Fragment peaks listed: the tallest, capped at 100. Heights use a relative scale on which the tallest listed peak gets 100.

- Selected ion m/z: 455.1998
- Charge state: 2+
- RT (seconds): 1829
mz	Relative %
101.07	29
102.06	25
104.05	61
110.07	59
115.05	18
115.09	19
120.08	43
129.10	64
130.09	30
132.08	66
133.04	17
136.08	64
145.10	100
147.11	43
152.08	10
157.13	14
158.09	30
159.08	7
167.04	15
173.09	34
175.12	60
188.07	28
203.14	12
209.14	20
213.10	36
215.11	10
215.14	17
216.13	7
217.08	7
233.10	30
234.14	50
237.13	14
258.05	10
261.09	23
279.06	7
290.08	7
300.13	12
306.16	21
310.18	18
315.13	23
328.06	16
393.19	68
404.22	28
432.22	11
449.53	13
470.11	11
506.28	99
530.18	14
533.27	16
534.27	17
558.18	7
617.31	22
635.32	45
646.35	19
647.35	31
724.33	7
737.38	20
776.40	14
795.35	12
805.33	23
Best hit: NC(cam)ELSMR (high, 99%)
Monoisotopic mass: 908.3844 Da
Bonds covered: 6 of 6
Source protein: Coagulation factor X (F10, F6TDH5)
Residues: 120-126
Stretches of unproven order: none
Ion assignments: y4 506.28, y3 393.19, imm. M 104.05, y1 175.12, y5 635.32, y1-NH3 158.09, imm. E 102.06, y5-H2O 617.31, y2 306.16, imm. C(cam) 133.04, y6 795.35, b2-NH3 258.05

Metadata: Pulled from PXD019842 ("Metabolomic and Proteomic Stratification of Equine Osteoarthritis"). The sample was prepared from Equus caballus. Synovial fluid treated with hyaluronidase and filtered; native or ProteoMiner-depleted; trypsin (plus Lys-C for depleted) digestion; nanoLC Q Exactive, 60, 90 or 120 min gradients. Protease used: trypsin. Instrument: Q Exactive.